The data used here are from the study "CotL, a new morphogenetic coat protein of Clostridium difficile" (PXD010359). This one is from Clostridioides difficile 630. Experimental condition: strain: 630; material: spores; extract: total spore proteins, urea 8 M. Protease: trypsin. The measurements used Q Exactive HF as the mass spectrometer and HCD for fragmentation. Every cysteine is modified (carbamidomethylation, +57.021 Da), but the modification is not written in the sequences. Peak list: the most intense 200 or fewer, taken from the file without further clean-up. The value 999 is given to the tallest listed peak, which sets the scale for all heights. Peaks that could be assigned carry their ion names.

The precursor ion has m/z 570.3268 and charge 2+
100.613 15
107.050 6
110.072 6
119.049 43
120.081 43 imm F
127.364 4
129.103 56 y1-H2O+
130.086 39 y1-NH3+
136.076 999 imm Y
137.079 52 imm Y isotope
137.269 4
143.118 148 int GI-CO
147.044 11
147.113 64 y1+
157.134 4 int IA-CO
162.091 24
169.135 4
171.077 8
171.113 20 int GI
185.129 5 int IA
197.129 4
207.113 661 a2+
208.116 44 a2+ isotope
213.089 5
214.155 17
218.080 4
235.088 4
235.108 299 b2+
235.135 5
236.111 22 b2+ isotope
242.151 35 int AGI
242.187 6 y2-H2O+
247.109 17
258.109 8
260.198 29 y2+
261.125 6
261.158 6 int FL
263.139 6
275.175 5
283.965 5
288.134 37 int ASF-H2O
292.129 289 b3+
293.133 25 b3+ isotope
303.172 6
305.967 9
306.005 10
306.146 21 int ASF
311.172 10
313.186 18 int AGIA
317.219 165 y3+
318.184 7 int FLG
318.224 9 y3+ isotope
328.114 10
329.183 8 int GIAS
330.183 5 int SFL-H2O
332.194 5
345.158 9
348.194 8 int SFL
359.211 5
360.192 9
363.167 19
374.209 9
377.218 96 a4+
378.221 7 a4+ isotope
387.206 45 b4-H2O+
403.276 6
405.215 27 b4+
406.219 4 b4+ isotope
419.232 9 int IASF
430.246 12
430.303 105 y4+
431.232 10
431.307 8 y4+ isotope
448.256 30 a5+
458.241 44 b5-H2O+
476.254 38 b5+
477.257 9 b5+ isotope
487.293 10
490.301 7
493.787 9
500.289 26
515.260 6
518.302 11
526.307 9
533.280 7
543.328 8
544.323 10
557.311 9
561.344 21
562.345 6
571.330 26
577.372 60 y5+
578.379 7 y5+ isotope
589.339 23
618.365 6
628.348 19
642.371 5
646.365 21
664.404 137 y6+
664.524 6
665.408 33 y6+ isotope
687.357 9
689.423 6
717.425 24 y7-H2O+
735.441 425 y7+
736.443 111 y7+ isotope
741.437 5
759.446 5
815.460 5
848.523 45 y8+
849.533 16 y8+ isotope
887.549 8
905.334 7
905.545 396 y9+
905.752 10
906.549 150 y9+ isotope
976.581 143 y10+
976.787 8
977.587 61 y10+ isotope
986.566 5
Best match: YAGIASFLGLK 0.99
PTMs: none | Calculated mass: 1138.6386 Da | Precursor error: +0.4 ppm | Intensity explained: 89% | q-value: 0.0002 | Protein's organism: Clostridioides difficile | Order taken from the database: none